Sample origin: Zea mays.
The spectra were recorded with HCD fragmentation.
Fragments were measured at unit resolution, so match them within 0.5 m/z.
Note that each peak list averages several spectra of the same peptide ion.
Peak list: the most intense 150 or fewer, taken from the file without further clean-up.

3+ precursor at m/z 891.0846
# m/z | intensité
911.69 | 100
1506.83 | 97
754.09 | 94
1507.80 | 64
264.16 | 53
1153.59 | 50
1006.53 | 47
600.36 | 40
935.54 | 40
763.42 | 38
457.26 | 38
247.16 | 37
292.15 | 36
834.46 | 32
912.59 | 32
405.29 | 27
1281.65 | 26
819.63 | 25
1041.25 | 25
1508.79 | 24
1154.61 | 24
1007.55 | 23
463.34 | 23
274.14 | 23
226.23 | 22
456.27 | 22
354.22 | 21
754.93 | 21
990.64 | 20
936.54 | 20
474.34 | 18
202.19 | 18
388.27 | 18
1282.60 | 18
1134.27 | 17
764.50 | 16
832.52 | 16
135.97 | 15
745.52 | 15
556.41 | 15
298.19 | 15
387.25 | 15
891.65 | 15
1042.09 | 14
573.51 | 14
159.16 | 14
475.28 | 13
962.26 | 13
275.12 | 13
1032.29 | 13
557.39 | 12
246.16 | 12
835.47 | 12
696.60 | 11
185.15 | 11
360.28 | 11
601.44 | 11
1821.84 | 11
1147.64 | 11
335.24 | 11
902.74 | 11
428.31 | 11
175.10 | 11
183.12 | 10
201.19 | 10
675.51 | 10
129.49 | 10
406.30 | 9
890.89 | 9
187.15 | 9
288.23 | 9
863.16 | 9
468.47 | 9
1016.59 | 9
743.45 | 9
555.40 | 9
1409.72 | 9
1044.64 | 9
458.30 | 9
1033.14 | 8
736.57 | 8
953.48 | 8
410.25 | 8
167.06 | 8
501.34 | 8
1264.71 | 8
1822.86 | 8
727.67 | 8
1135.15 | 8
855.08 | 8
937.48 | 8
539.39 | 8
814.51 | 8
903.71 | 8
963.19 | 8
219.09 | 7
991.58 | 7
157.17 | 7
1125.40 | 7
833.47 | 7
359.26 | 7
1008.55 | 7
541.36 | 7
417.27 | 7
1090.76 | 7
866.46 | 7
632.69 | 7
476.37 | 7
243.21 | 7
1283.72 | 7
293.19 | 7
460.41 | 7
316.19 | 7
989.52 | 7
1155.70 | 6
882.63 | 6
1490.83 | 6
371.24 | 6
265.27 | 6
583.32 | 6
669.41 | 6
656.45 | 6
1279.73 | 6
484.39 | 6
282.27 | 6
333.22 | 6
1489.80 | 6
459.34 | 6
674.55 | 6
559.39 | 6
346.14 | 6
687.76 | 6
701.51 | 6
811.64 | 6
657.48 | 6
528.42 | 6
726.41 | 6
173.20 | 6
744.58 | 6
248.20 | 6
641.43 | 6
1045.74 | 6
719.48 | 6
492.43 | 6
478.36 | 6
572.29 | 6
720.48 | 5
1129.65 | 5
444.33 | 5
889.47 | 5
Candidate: QYISVTGTPSMPQQFATAYHQC[+57.0215]R (99%)
Bonds covered: 21 of 22; Stretches of unproven order: Q1-Y2
Ions assigned: 175.10 is y1 +R; 335.24 is y2 +C[+57.0215]; 463.34 is y3 +Q; 600.36 is y4 +H; 763.42 is y5 +Y; 834.46 is y6 +A; 935.54 is y7 +T; 468.47 is y7 2+; 1006.53 is y8 +A; 1153.59 is y9 +F; 1281.65 is y10 +Q; 1409.72 is y11 +Q; 1506.83 is y12 +P; 754.09 is y12 2+; 819.63 is y13 2+ +M; 863.16 is y14 2+ +S; 1821.84 is y15 +P; 911.69 is y15 2+; 962.26 is y16 2+ +T; 990.64 is y17 2+ +G; 1041.25 is y18 2+ +T; 1090.76 is y19 2+ +V; 1134.27 is y20 2+ +S; 292.15 is b2 +QY; 405.29 is b3 +I; 492.43 is b4 +S; 157.17 is y1-H2O; 989.52 is y8-NH3; 1264.71 is y10-NH3; 274.14 is b2-H2O; 387.25 is b3-H2O; 388.27 is b3-NH3; 675.51 is b6-NH3; 832.52 is b8-H2O; 1016.59 is b10-H2O; 1147.64 is b11-H2O; 264.16 is a2; 474.34 is b4-H2O or b9 2+; 406.30 is b3 13C; 601.44 is y4 13C; 764.50 is y5 13C; 835.47 is y6 13C; 936.54 is y7 13C; 1007.55 is y8 13C; 1154.61 is y9 13C; 1282.60 is y10 13C; 1507.80 is y12 13C; 1822.86 is y15 13C